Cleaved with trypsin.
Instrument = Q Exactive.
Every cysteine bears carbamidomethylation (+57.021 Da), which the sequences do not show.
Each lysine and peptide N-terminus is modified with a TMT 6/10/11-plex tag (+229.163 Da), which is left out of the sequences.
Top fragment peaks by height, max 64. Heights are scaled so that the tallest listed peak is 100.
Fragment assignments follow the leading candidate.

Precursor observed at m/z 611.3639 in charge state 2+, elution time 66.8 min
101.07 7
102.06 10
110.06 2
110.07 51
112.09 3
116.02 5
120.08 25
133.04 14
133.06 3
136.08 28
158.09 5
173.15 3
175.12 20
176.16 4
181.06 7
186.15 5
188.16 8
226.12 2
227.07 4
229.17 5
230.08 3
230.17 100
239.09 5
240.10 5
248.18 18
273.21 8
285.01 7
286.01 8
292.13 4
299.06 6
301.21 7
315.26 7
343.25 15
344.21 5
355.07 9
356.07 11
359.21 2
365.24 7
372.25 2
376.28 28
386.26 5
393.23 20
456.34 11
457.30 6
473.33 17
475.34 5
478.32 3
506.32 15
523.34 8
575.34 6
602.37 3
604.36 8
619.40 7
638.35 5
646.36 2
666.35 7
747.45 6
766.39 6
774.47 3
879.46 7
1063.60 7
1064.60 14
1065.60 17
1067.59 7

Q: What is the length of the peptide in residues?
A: 8 residues.

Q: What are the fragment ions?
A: y1 +R at 175.12 | y6 at 766.39 | y7 +I at 879.46 | b1 +L at 343.25 | b2 +I at 456.34 | b3 +Y at 619.40 | b4 +Q at 747.45 | y1-NH3 at 158.09 | a1 at 315.26 | precursor-H2O^2 at 602.37 | Imm-Q at 101.07 | Imm-R-NH3 at 112.09 | Imm-Y at 136.08 | whole tag at 230.17

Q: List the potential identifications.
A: LIYQVSNR
Confidence: 0.95

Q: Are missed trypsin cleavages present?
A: No.

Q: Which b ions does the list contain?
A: b1, b2, b3 and b4.

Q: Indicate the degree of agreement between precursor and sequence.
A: m/z (calc) = 611.3613; error = +4.3 ppm.

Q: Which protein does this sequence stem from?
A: Ig kappa chain (A0A291NH23), residues 72 to 79; it is shared, with other genes numbering 1.